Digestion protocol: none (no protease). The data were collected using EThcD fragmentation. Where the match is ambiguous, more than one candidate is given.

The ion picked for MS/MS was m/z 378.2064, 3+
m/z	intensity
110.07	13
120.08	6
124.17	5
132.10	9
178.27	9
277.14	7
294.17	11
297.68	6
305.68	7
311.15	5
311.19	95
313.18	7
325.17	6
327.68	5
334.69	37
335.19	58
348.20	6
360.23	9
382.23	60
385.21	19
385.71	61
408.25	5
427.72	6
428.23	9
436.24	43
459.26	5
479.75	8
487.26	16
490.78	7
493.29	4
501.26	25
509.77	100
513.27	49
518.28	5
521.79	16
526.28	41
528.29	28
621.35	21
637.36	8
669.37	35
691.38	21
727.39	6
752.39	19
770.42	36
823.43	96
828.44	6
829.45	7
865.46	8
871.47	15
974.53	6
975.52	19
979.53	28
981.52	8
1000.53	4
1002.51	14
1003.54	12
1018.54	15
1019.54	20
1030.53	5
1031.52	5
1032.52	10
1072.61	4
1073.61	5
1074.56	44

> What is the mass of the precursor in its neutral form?
The value is 1131.597 Da, the product of (m/z − 1.00728) and 3.

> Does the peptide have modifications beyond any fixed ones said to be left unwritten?
No.

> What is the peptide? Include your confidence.
1. HRAMRTTFL, probability 99%

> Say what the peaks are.
Imm-H at 110.07; Imm-F at 120.08; y1 at 132.10; b2-NH3 at 277.14; b2 at 294.17; c2 at 311.19; c5 2+ at 335.19; c3 at 382.23; c6 2+ at 385.71; b7 2+ at 427.72; c7 2+ at 436.24; b8 2+ at 501.26; c8 2+ at 509.77; c4 at 513.27; z5 at 621.35; y5 at 637.36; c5 at 669.37; z6 at 752.39; c6 at 770.42; z7 at 823.43; c7 at 871.47; z8 at 979.53; c8 at 1018.54